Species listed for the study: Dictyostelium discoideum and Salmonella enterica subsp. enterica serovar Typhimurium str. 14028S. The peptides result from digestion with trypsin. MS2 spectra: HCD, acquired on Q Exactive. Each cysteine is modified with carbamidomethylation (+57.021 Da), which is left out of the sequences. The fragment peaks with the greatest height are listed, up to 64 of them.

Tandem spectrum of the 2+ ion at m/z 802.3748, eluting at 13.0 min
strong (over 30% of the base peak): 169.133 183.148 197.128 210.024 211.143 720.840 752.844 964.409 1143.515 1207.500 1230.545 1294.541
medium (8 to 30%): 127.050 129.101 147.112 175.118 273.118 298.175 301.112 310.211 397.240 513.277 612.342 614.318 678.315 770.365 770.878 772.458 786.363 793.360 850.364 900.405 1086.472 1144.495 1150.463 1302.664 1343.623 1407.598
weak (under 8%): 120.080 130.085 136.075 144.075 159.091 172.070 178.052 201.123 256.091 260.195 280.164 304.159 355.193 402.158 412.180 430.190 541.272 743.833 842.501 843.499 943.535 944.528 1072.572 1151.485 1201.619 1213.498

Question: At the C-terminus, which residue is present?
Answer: Arginine (R).

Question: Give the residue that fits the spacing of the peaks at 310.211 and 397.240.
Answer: Here the gap is 87.029, a match for serine (S) with its residue mass of 87.032.

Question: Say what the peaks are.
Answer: 197.128 -> b2, 1294.541 -> y11, 183.148 -> internal-PI-CO, 752.844 -> y13^2, 1230.545 -> y11-CH4SO, 169.133 -> a2, 964.409 -> y8, 1143.515 -> y10-CH4SO, 720.840 -> y13-CH4SO^2, 1207.500 -> y10, 211.143 -> internal-PI, 850.364 -> y7, 298.175 -> internal-PIS, 175.118 -> y1, 900.405 -> y8-CH4SO, 1343.623 -> y12-CH4SO, 310.211 -> b3, 678.315 -> y5, 614.318 -> y5-CH4SO, 397.240 -> b4, 201.123 -> internal-IS, 743.833 -> y13-H2O^2, 159.091 -> imm(W), 541.272 -> internal-PISGW, 355.193 -> internal-PISG, 304.159 -> y2, 144.075 -> internal-NG-CO, 280.164 -> internal-PIS-H2O, 172.070 -> internal-NG

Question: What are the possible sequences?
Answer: VPISGWNGDNM(ox)LER
Certainty: probable, 90%

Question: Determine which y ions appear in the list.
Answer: y1, y2, y5, y7, y8, y10, y11 and y13.